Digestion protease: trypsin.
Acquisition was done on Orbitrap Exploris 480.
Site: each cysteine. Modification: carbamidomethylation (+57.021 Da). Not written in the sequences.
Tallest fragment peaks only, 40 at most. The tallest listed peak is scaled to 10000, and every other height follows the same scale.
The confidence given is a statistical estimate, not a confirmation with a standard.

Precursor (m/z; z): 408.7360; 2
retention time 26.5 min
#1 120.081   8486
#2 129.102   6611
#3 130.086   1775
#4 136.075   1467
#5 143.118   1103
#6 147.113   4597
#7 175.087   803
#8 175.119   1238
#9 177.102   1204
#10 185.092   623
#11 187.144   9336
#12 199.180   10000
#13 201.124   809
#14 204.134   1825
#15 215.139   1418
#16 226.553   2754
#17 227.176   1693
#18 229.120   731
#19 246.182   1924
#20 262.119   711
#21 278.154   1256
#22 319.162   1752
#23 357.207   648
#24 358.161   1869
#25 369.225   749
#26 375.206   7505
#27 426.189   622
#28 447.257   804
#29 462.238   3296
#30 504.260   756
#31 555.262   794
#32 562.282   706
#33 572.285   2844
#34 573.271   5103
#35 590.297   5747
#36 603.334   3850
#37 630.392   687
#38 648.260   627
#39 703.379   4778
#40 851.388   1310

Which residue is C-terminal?
Residue: lysine (K).

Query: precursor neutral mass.
(m/z − 1.00728) × 2 = 815.457 Da.

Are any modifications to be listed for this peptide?
None.

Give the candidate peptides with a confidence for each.
IIQSPMK (firm)

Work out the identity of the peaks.
129.102 is y1-H2O, 130.086 is y1-NH3, 147.113 is y1, 185.092 is internal SP, 199.180 is a2, 227.176 is b2, 278.154 is y2, 375.206 is y3, 462.238 is y4, 572.285 is y5-H2O, 573.271 is y5-NH3, 590.297 is y5, 703.379 is y6